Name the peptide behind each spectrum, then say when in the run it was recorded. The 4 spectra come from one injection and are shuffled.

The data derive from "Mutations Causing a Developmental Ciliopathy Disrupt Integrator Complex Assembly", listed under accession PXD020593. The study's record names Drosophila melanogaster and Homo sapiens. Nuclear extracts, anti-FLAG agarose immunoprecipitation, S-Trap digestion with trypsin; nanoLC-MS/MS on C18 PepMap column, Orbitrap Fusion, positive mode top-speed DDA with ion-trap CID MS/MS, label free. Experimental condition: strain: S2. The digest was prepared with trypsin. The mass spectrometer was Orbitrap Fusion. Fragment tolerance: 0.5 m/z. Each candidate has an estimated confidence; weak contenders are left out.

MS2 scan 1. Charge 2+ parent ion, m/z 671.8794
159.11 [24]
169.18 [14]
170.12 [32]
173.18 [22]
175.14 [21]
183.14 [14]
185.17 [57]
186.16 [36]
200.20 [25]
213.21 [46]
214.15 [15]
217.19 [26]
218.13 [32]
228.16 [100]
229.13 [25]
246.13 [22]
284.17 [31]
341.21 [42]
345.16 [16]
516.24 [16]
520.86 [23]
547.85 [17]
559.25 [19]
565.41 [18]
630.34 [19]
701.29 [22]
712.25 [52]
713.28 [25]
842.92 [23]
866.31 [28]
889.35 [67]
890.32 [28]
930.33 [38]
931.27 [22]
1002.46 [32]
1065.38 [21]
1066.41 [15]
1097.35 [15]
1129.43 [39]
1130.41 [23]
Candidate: LNIIGMAAGGAQVK
Conf.: 0.99
Also possible: n/a
Identified fragments:
159.11 [24] <?>
169.18 [14] <?>
170.12 [32] <?>
173.18 [22] <?>
175.14 [21] <?>
183.14 [14] <?>
185.17 [57] <?>
186.16 [36] <?>
200.20 [25] <a2>
213.21 [46] <?>
214.15 [15] <?>
217.19 [26] <?>
218.13 [32] <?>
228.16 [100] <b2 or y2-H2O>
229.13 [25] <?>
246.13 [22] <y2>
284.17 [31] <?>
341.21 [42] <b3>
345.16 [16] <?>
516.24 [16] <?>
520.86 [23] <?>
547.85 [17] <?>
559.25 [19] <y6>
565.41 [18] <?>
630.34 [19] <y7>
701.29 [22] <y8>
712.25 [52] <?>
713.28 [25] <?>
842.92 [23] <?>
866.31 [28] <?>
889.35 [67] <y10>
890.32 [28] <y10 iso1>
930.33 [38] <?>
931.27 [22] <?>
1002.46 [32] <y11>
1065.38 [21] <?>
1066.41 [15] <?>
1097.35 [15] <b12>
1129.43 [39] <?>
1130.41 [23] <?>
RT (min): 24.6

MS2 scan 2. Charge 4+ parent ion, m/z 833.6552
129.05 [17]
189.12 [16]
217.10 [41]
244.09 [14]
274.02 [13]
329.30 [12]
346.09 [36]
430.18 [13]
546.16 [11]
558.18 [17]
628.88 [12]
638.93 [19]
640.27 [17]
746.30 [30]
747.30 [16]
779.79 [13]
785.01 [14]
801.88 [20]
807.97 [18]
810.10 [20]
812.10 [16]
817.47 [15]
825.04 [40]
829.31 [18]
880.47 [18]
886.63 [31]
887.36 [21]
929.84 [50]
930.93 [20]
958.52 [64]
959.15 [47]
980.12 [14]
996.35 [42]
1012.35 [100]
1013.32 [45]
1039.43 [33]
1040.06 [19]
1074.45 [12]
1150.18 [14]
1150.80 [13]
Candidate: SEELSEETKPDKVSSAAESDRPVTETSPTPK
Conf.: 0.99
Also possible: n/a
Identified fragments:
129.05 [17] <y1-H2O>
189.12 [16] <a2>
217.10 [41] <b2>
244.09 [14] <y2>
274.02 [13] <?>
329.30 [12] <?>
346.09 [36] <b3>
430.18 [13] <?>
546.16 [11] <b5>
558.18 [17] <?>
628.88 [12] <?>
638.93 [19] <?>
640.27 [17] <b18+++>
746.30 [30] <?>
747.30 [16] <?>
779.79 [13] <?>
785.01 [14] <?>
801.88 [20] <?>
807.97 [18] <y15++>
810.10 [20] <y23+++>
812.10 [16] <?>
817.47 [15] <?>
825.04 [40] <b23+++>
829.31 [18] <parent-H2O++++>
880.47 [18] <?>
886.63 [31] <y25+++ or y17++>
887.36 [21] <?>
929.84 [50] <?>
930.93 [20] <?>
958.52 [64] <y27+++>
959.15 [47] <?>
980.12 [14] <y19++>
996.35 [42] <y28+++>
1012.35 [100] <?>
1013.32 [45] <?>
1039.43 [33] <y29+++>
1040.06 [19] <?>
1074.45 [12] <?>
1150.18 [14] <y22++>
1150.80 [13] <?>
RT (min): 15.3

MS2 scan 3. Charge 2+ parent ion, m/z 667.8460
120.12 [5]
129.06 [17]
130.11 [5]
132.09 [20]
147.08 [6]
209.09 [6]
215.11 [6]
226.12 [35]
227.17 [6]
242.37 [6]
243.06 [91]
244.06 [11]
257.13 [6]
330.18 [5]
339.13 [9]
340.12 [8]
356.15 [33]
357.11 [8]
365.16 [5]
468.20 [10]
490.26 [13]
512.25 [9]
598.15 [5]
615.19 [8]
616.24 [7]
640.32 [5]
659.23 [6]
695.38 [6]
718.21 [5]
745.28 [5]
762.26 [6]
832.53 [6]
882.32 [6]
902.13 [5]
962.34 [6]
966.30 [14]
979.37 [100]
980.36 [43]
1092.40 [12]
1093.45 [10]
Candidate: NQIPNQQFFAK
Conf.: 0.99
Also possible: n/a
Identified fragments:
120.12 [5] <immonium F>
129.06 [17] <y1-H2O>
130.11 [5] <?>
132.09 [20] <?>
147.08 [6] <y1>
209.09 [6] <?>
215.11 [6] <a2>
226.12 [35] <b2-NH3>
227.17 [6] <?>
242.37 [6] <?>
243.06 [91] <b2>
244.06 [11] <?>
257.13 [6] <?>
330.18 [5] <?>
339.13 [9] <b3-NH3>
340.12 [8] <?>
356.15 [33] <b3>
357.11 [8] <b3 iso1>
365.16 [5] <y3>
468.20 [10] <?>
490.26 [13] <y8++>
512.25 [9] <y4>
598.15 [5] <?>
615.19 [8] <?>
616.24 [7] <?>
640.32 [5] <y5>
659.23 [6] <?>
695.38 [6] <b6>
718.21 [5] <?>
745.28 [5] <?>
762.26 [6] <?>
832.53 [6] <?>
882.32 [6] <y7>
902.13 [5] <?>
962.34 [6] <y8-NH3>
966.30 [14] <?>
979.37 [100] <y8>
980.36 [43] <y8 iso1>
1092.40 [12] <y9>
1093.45 [10] <y9 iso1>
RT (min): 19.2

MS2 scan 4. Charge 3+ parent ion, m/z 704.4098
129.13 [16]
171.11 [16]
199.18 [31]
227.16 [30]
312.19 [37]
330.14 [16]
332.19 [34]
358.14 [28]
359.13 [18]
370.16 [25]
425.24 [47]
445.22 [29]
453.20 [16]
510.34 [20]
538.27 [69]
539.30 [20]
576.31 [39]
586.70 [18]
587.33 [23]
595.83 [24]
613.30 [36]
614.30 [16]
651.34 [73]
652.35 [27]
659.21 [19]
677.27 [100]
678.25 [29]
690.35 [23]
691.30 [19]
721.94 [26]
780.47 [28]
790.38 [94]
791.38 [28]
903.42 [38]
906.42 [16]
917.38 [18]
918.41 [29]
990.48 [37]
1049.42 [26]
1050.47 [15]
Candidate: TPIIIIPSANTSLITMLNAK
Conf.: 0.99
Also possible: n/a
Identified fragments:
129.13 [16] <y1-H2O>
171.11 [16] <a2>
199.18 [31] <b2>
227.16 [30] <?>
312.19 [37] <b3>
330.14 [16] <?>
332.19 [34] <y3>
358.14 [28] <?>
359.13 [18] <?>
370.16 [25] <?>
425.24 [47] <b4>
445.22 [29] <y4>
453.20 [16] <?>
510.34 [20] <a5>
538.27 [69] <b5>
539.30 [20] <b5 iso1>
576.31 [39] <y5>
586.70 [18] <?>
587.33 [23] <?>
595.83 [24] <b12-H2O++>
613.30 [36] <?>
614.30 [16] <?>
651.34 [73] <b6>
652.35 [27] <b6 iso1>
659.21 [19] <y6-H2O>
677.27 [100] <y6>
678.25 [29] <y6 iso1>
690.35 [23] <?>
691.30 [19] <?>
721.94 [26] <y14-H2O++>
780.47 [28] <?>
790.38 [94] <y7>
791.38 [28] <y7 iso1>
903.42 [38] <y8>
906.42 [16] <b9>
917.38 [18] <?>
918.41 [29] <?>
990.48 [37] <y9>
1049.42 [26] <?>
1050.47 [15] <?>
RT (min): 36.2